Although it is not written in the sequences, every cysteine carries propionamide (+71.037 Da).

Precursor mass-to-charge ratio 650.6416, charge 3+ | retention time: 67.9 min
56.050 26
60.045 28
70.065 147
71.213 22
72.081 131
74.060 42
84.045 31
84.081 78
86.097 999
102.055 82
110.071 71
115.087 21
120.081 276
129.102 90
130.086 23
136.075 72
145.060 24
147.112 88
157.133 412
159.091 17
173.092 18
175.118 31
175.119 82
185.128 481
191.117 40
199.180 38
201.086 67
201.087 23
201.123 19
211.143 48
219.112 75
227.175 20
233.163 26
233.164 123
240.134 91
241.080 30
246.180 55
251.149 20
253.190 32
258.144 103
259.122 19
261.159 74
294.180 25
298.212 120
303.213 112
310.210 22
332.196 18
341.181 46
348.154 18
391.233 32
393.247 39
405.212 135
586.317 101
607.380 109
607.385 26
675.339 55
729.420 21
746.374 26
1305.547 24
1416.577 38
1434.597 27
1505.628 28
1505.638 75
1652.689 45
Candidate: ALLFAEEEDGEAGAEDKR
Probability correct: 99%
Error: +0.8 ppm
Bonds covered: 9 of 17
Protein's organism: Homo sapiens
Precursor neutral mass: 1948.903 Da
Termini: one end was not made by the enzyme
Order not fixed by the main ion series: A1-L2, E7-E11, G13-D16
Peaks accounted for: 175.119 y1; 303.213 y2; 675.339 y6; 746.374 y7; 1305.547 y12; 1434.597 y13; 1505.638 y14; 1652.689 y15; 185.128 b2; 298.212 b3; 1416.577 y13-H2O; 157.133 a2; 173.092 internal AE-CO; 191.117 internal FA-CO; 199.180 internal LL-CO; 201.086 internal AE; 219.112 internal FA; 227.175 internal LL; 233.164 internal LF-CO; 261.159 internal LF; 332.196 internal LFA; 348.154 internal FAE; 84.045 Imm-E-H2O; 84.081 Imm-K-NH3; 86.097 Imm-L/I; 102.055 Imm-E; 120.081 Imm-F

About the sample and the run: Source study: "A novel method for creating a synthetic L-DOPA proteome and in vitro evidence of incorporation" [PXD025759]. The material is from Homo sapiens. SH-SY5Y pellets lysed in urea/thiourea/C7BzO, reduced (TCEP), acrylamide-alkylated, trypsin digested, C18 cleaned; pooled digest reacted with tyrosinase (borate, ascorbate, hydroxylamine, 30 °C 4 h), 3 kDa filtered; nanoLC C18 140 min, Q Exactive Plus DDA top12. Sample details: strain: SH-SY5Y; material: cell lysate tryptic digest (pooled, untreated cells); treatment: tyrosinase conversion; dose: tyrosinase:peptide 1:1. Protein digestion was performed with trypsin.